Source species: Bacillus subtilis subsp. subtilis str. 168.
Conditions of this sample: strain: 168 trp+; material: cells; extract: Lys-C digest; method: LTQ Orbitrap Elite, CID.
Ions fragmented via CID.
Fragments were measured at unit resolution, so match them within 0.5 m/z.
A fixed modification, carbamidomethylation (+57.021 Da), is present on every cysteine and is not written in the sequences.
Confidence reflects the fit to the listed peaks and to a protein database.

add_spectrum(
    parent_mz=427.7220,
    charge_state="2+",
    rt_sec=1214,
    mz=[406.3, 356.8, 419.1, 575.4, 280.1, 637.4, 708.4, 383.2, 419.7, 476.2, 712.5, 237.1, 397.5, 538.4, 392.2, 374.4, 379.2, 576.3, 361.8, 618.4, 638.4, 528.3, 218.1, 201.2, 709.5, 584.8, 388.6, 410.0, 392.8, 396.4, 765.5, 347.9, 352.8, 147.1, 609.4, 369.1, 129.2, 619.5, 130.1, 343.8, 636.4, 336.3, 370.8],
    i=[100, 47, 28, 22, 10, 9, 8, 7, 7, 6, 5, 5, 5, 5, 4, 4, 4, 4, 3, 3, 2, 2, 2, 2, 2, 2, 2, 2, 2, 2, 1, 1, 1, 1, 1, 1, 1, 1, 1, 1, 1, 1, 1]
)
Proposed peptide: [Carbamyl]-VHVKEEA
Confidence: 90%
Modified residues: carbamylation on the N-terminus
Bond coverage: 4 of 6
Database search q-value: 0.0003
From protein: Large ribosomal subunit protein bL9 (rplI, P37437)
Species: Bacillus subtilis
Residues whose order the peaks leave open: K4-E6
Annotation: b2 at 280.1, y6(2+) at 356.8, b3 at 379.2, b6(2+) at 383.2, y4 at 476.2, y5 at 575.4, y5 M+1 at 576.3, b5-18 at 618.4, b5-18 M+1 at 619.5, y6 at 712.5